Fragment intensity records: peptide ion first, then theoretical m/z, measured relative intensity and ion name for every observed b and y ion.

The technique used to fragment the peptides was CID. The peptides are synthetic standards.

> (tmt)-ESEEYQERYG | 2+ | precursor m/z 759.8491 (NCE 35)
239.103 (30) [y2]
359.213 (240) [b1]
395.204 (350) [y3]
446.245 (120) [b2]
524.246 (90) [y4]
575.287 (430) [b3]
640.801 (900) [b8^2]
652.305 (80) [y5]
704.330 (1000) [b4]
722.333 (260) [b9^2]
815.368 (680) [y6]
867.393 (450) [b5]
944.411 (420) [y7]
995.452 (500) [b6]
1073.453 (110) [y8]
1124.495 (570) [b7]
1160.485 (500) [y9]

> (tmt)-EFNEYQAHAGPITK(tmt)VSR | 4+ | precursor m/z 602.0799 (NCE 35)
175.119 (10) [y1]
181.113 (10) [y3^2]
262.151 (20) [y2]
359.213 (30) [b1]
361.219 (10) [y3]
362.899 (10) [y8^3]
410.266 (10) [y5^2]
432.265 (360) [y10^3]
455.944 (90) [y11^3]
466.808 (20) [y6^2]
498.630 (30) [y12^3]
506.281 (50) [b2]
515.335 (220) [y7^2]
543.845 (1000) [y8^2]
552.984 (170) [y13^3]
579.364 (810) [y9^2]
620.324 (100) [b3]
624.796 (260) [b8^2]
634.013 (20) [y15^3]
647.893 (810) [y10^2]
660.315 (240) [b9^2]
683.036 (100) [y16^3]
683.412 (720) [y11^2]
688.825 (140) [b10^2]
715.390 (80) [b15^3]
744.400 (120) [b16^3]
747.441 (210) [y12^2]
749.367 (660) [b4]
793.894 (20) [b12^2]
819.525 (20) [y5]
828.973 (60) [y13^2]
893.494 (10) [y14^2]
912.430 (170) [b5]
932.609 (20) [y6]
1029.662 (10) [y7]
1040.489 (100) [b6]
1086.683 (40) [y8]
1111.526 (210) [b7]
1157.720 (20) [y9]

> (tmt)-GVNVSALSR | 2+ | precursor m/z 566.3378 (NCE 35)
175.119 (110) [y1]
262.151 (80) [y2]
287.192 (110) [b1]
375.235 (30) [y3]
386.260 (130) [b2]
446.272 (50) [y4]
500.303 (210) [b3]
533.304 (160) [y5]
599.371 (180) [b4]
632.373 (80) [y6]
686.403 (160) [b5]
746.416 (220) [y7]
757.441 (480) [b6]
845.484 (80) [y8]
870.525 (1000) [b7]
957.557 (340) [b8]

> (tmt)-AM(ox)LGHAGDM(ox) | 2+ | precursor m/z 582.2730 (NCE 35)
166.053 (20) [y1]
281.080 (50) [y2]
301.207 (20) [b1]
338.102 (60) [y3]
378.207 (220) [b5^2]
409.139 (170) [y4]
413.726 (160) [b6^2]
442.237 (110) [b7^2]
448.243 (20) [b2]
499.750 (1000) [b8^2]
546.198 (50) [y5]
561.327 (130) [b3]
603.219 (20) [y6]
618.348 (70) [b4]
716.303 (20) [y7]
755.407 (300) [b5]
826.444 (160) [b6]
863.339 (10) [y8]
883.466 (30) [b7]
998.493 (60) [b8]

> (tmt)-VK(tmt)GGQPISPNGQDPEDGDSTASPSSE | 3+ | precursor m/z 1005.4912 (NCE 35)
329.239 (10) [b1]
343.752 (20) [b2^2]
400.773 (10) [b4^2]
419.177 (150) [y4]
464.803 (220) [b5^2]
506.209 (140) [y5]
513.329 (50) [b6^2]
569.871 (640) [b7^2]
577.246 (20) [y6]
613.387 (260) [b8^2]
678.294 (20) [y7]
686.497 (10) [b2]
718.935 (60) [b10^2]
747.446 (130) [b11^2]
765.326 (40) [y8]
800.539 (20) [b4]
811.475 (180) [b12^2]
868.988 (380) [b13^2]
880.353 (20) [y9]
917.515 (20) [b14^2]
928.598 (80) [b5]
937.375 (30) [y10]
982.036 (110) [b15^2]
1039.550 (90) [b16^2]
1052.401 (40) [y11]
1068.060 (40) [b17^2]
1125.574 (140) [b18^2]
1138.735 (80) [b7]
1169.090 (80) [b19^2]
1219.614 (120) [b20^2]
1225.767 (10) [b8]
1255.132 (780) [b21^2]
1278.497 (110) [y13]
1298.648 (1000) [b22^2]
1343.618 (30) [y25^2]
1390.691 (70) [b24^2]
1393.524 (80) [y14]
1493.884 (20) [b11]
1521.582 (30) [y15]
1578.604 (20) [y16]
1789.699 (40) [y18]
1876.732 (140) [y19]

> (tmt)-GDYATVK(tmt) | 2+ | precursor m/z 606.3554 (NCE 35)
287.192 (70) [b1]
376.276 (530) [y1]
402.219 (1000) [b2]
475.344 (170) [y2]
565.282 (280) [b3]
576.392 (420) [y3]
636.319 (250) [b4]
647.429 (260) [y4]
737.367 (200) [b5]
810.492 (940) [y5]
836.435 (270) [b6]
925.519 (90) [y6]

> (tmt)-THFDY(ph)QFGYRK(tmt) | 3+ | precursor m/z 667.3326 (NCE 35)
331.218 (50) [b1]
348.224 (20) [y3^2]
365.690 (20) [b4^2]
376.276 (250) [y1]
376.734 (50) [y4^2]
450.269 (60) [y5^2]
468.277 (40) [b2]
487.205 (70) [b5^2]
514.298 (20) [y6^2]
532.377 (20) [y2]
551.234 (50) [b6^2]
615.345 (100) [b3]
624.768 (90) [b7^2]
635.813 (1000) [y7^2]
653.279 (190) [b8^2]
693.326 (40) [y8^2]
695.440 (30) [y3]
730.372 (240) [b4]
734.810 (10) [b9^2]
752.462 (10) [y4]
766.860 (180) [y9^2]
812.861 (120) [b10^2]
835.390 (140) [y10^2]
899.530 (30) [y5]
973.402 (30) [b5]
1027.589 (20) [y6]
1101.460 (20) [b6]
1248.529 (20) [b7]
1270.618 (10) [y7]

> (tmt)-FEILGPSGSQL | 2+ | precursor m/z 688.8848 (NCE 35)
260.160 (50) [y2]
347.193 (20) [y3]
377.239 (20) [b1]
404.214 (40) [y4]
506.281 (210) [b2]
588.299 (210) [y6]
619.365 (390) [b3]
645.320 (720) [y7]
732.449 (1000) [b4]
758.404 (270) [y8]
789.471 (280) [b5]
871.488 (60) [y9]
886.524 (10) [b6]
973.556 (160) [b7]
1000.531 (20) [y10]
1030.577 (80) [b8]
1117.609 (150) [b9]

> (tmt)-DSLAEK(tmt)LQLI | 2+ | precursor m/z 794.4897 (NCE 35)
345.197 (70) [b1]
432.229 (40) [b2]
545.313 (40) [b3]
551.829 (190) [b6^2]
608.371 (170) [b7^2]
616.350 (90) [b4]
622.395 (10) [y9^2]
672.400 (1000) [b8^2]
728.942 (380) [b9^2]
745.393 (90) [b5]
843.586 (80) [y5]
972.629 (60) [y6]
1043.666 (70) [y7]
1102.651 (30) [b6]
1156.750 (30) [y8]
1215.735 (30) [b7]
1243.782 (90) [y9]

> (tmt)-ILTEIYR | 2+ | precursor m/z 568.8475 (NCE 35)
175.119 (170) [y1]
338.182 (60) [y2]
343.254 (340) [b1]
451.266 (770) [y3]
456.338 (200) [b2]
557.386 (130) [b3]
580.309 (40) [y4]
681.357 (190) [y5]
686.429 (1000) [b4]
794.441 (600) [y6]
799.513 (790) [b5]
962.576 (400) [b6]

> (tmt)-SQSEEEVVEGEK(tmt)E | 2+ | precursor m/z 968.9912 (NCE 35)
317.202 (60) [b1]
445.261 (70) [b2]
460.250 (20) [y6^2]
505.318 (360) [y2]
532.293 (70) [b3]
574.306 (20) [y8^2]
634.361 (290) [y3]
638.827 (30) [y9^2]
661.335 (220) [b4]
691.382 (730) [y4]
703.348 (30) [y10^2]
790.378 (320) [b5]
810.894 (40) [y12^2]
820.425 (720) [y5]
895.465 (1000) [b12^2]
919.421 (980) [b6]
1018.489 (640) [b7]
1117.557 (370) [b8]
1147.604 (390) [y8]
1246.600 (400) [b9]
1276.647 (240) [y9]
1303.621 (90) [b10]
1405.690 (150) [y10]
1432.664 (170) [b11]
1492.722 (90) [y11]
1620.780 (30) [y12]